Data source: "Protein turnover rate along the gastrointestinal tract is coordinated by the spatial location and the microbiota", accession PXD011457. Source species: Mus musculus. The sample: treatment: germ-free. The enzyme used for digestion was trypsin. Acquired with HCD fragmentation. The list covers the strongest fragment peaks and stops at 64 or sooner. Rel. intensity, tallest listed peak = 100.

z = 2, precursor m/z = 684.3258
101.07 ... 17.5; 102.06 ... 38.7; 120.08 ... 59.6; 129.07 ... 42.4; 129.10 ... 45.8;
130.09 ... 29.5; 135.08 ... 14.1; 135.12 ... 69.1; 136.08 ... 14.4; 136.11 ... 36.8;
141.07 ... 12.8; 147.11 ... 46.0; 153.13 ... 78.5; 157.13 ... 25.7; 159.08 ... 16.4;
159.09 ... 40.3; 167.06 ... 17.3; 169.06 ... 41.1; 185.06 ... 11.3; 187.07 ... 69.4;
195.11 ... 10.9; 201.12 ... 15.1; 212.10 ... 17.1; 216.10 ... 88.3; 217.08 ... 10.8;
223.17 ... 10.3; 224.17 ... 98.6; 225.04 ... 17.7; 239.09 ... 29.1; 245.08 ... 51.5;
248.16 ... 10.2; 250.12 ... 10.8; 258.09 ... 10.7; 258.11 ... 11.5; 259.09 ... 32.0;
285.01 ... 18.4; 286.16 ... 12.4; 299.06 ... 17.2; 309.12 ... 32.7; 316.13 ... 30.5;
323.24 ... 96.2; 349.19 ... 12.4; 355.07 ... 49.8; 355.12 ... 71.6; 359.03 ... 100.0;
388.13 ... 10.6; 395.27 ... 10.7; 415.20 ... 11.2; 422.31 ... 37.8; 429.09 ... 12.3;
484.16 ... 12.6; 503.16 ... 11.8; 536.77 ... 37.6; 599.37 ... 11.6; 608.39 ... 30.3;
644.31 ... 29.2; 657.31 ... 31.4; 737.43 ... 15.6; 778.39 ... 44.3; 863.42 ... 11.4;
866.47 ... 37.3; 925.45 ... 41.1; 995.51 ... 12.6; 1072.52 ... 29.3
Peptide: EGADEEEWVVAK(+6) [0.99]
Mods: a heavy SILAC label on K12
Error: +1.6 ppm
Share of listed intensity explained: 42%
Annotation:
ion	m/z
a(1)	102.06
y(1)-H2O	135.12
y(1)-NH3	136.11
y(1)	153.13
a(2)	159.08
Imm-W	159.09
b(2)-H2O	169.06
b(2)	187.07
y(2)	224.17
b(3)	258.11
y(3)	323.24
b(4)-H2O	355.12
int EEE	388.13
int EWV	415.20
y(4)	422.31
b(5)-H2O	484.16
int DEEE	503.16
y(5)	608.39
y(6)	737.43
y(7)	866.47
y(8)	995.51